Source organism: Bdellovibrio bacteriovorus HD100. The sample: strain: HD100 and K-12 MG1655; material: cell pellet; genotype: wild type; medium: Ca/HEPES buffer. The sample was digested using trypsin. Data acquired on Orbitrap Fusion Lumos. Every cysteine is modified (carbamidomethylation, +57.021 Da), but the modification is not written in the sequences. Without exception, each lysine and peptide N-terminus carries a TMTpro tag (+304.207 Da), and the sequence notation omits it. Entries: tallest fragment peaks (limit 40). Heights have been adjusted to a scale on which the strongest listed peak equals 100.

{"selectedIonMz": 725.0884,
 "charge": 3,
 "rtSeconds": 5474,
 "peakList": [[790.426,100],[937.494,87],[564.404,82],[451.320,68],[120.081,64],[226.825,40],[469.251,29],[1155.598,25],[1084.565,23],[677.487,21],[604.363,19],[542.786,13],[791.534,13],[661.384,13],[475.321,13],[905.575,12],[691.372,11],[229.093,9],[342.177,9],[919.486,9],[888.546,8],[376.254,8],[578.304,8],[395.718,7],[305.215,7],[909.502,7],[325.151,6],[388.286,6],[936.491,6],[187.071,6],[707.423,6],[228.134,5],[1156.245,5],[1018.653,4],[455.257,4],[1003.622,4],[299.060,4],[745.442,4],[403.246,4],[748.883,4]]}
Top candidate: AVEGEFFALNNLLK
ID confidence: 0.99
Calculated mass: 2172.2440 Da
Mass error: -0.3 ppm
Matched intensity: 79%
Source protein: Uncharacterized protein (Bd0173, Q6MRB7)
Protein positions: 785-798
Taxon: Bdellovibrio bacteriovorus
Observed mass: 2172.243 Da
Residues whose order the peaks leave open: none
Labelled peaks: y1 451.32, y2 564.40, y3 677.49, y4 791.53, y5 905.58, y6 1018.65, b1 376.25, b2 475.32, b3 604.36, b4 661.38, b5 790.43, b6 937.49, b7 1084.57, b8 1155.60, y5-NH3 888.55, b6-H2O 919.49, a6 909.50, int. EG 187.07, int. LN 228.13, int. NN 229.09, int. LNN 342.18, Imm-F 120.08, intact tag 305.22